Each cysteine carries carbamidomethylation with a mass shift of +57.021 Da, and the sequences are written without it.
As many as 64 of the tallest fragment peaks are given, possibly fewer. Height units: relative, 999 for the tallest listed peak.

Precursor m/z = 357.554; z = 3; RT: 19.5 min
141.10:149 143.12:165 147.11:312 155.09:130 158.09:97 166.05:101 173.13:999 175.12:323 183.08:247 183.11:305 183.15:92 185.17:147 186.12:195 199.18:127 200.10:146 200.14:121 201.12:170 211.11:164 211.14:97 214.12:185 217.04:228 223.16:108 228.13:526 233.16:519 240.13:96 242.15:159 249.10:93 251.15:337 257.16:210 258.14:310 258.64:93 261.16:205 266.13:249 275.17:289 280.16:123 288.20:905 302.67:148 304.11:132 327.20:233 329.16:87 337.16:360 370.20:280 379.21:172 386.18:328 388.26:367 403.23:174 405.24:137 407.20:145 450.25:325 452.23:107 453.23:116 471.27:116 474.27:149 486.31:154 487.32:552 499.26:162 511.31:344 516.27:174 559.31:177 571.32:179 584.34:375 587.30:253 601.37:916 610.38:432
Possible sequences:
1. SIFLVAHRK - fairly confident, 95%
Elemental formula: C50H83N15O11; Explained intensity: 16%; Bonds covered: 4 of 8; From protein: Signal peptidase complex subunit 2 (SPCS2, E1BEI2); Location: 138-146; Protein's organism: Bos taurus; Precursor neutral mass: 1069.640 Da
What each peak is: 147.11 (y1), 173.13 (a2), 183.11 (b2-H2O), 201.12 (b2), 511.31 (y4), 610.38 (y5)

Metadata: Sample origin: Bos taurus. Sample details: material: anterior pituitary; time: 21 weeks of age. Protein cleavage by trypsin. Spectra from Q Exactive HF, fragmentation method HCD.